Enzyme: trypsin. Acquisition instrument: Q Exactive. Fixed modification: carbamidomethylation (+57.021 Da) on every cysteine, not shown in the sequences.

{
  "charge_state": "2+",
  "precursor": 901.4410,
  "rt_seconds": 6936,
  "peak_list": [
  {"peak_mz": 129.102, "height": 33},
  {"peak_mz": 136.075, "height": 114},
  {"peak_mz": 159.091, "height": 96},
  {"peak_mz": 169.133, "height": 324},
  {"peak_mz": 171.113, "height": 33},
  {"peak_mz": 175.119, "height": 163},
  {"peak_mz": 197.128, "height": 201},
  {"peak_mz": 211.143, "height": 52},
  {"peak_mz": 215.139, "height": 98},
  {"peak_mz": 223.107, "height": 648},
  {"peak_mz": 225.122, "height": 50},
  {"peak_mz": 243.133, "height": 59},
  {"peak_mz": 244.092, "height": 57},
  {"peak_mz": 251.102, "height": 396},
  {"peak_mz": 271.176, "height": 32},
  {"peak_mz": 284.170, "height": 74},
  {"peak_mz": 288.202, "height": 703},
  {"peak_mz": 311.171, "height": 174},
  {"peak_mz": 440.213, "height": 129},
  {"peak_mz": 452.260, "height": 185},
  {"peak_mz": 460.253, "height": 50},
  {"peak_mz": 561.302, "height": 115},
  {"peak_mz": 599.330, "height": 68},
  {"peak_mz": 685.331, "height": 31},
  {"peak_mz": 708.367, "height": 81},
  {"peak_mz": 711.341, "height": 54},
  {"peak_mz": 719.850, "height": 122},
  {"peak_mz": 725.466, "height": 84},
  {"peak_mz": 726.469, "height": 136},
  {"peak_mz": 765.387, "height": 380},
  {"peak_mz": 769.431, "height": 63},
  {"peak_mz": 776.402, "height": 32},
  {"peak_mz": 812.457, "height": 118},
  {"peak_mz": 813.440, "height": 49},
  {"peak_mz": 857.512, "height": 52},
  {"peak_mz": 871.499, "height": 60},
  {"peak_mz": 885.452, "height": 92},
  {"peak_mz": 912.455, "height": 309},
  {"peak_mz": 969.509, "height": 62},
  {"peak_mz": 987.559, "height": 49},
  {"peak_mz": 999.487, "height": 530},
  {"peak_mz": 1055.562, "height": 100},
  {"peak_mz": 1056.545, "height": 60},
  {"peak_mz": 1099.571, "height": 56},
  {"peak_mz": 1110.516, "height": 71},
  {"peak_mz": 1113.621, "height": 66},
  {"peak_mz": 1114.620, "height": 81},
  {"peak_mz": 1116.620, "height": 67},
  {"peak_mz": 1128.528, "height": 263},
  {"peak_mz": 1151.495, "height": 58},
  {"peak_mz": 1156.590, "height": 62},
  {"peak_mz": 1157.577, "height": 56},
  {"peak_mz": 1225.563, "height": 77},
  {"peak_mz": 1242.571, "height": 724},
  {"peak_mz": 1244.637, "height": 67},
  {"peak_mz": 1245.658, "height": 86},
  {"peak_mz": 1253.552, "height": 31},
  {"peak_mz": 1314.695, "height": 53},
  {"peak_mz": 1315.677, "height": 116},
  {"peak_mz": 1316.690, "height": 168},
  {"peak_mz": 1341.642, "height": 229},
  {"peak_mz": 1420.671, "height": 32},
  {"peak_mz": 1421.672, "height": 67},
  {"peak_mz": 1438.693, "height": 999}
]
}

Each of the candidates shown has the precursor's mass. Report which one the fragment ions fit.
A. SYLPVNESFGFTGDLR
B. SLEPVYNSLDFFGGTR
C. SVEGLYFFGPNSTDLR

SYLPVNESFGFTGDLR, option A.

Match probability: 0.99
Assigned peaks:
ion	m/z
y1	175.12
y2	288.20
y4	460.25
y5	561.30
y6	708.37
y7	765.39
y8	912.46
y9	999.49
y10	1128.53
y11	1242.57
y12	1341.64
y13	1438.69
y13(2+)	719.85
b2	251.10
y2-17	271.18
y10-18	1110.52
y13-18	1420.67
y13-17	1421.67
y13-17(2+)	711.34
a2	223.11
internal-PV-28	169.13
internal-PV	197.13
internal-LP	211.14
internal-NE	244.09
internal-PVN	311.17
internal-PVNE	440.21
Y immonium	136.08